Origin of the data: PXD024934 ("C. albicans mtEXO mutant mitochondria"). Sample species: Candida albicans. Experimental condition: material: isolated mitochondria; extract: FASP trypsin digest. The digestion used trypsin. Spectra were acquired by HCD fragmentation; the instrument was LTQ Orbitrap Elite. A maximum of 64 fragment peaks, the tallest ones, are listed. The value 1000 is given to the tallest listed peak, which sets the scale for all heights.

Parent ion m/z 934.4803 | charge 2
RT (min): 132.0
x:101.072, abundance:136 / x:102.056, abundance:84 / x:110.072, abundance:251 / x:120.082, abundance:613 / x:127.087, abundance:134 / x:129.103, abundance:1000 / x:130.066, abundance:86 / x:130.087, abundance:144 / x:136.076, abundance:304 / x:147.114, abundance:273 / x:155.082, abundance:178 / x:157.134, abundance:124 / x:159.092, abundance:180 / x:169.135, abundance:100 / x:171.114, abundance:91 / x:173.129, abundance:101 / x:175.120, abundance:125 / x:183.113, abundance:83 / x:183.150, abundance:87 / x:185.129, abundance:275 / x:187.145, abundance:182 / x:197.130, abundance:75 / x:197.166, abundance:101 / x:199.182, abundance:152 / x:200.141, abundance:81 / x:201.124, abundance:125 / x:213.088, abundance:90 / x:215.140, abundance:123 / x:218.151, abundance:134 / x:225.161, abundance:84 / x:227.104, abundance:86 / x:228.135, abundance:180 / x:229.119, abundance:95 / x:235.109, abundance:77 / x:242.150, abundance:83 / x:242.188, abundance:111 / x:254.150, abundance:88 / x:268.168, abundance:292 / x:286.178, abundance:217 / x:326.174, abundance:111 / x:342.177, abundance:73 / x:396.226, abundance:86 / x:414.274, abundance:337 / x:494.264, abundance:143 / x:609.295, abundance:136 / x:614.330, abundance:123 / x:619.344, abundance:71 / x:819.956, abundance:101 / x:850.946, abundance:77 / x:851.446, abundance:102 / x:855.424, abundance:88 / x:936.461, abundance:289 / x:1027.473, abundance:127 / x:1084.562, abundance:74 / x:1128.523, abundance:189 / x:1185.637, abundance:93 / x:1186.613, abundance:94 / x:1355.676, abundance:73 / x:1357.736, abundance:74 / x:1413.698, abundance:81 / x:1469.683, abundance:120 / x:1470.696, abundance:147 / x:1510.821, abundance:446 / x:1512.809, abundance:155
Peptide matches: {"LATLGGNLTGDFVDFEAK": "confident"}
Modified residues: none; Calculated monoisotopic mass: 1866.9363 Da; Error: +5.2 ppm; Backbone bonds with an ion: 11 of 17; Measured neutral mass: 1866.946 Da
Fragment ions: imm E 102.056; imm F 120.082; y(1)-H2O+ 129.103; y(1)-NH3+ 130.087; y(1)+ 147.114; a(2)+ 157.134; b(2)+ 185.129; y(2)-H2O+ 200.141; y(2)-NH3+ 201.124; y(2)+ 218.151; internal LGG 228.135; b(3)-H2O+ 268.168; b(3)+ 286.178; internal LGGN 342.177; y(4)+ 494.264; y(5)+ 609.295; y(7)+ 855.424; y(9)+ 1027.473; y(10)+ 1128.523; y(12)+ 1355.676; y(14)+ 1469.683; y(14)+ isotope 1470.696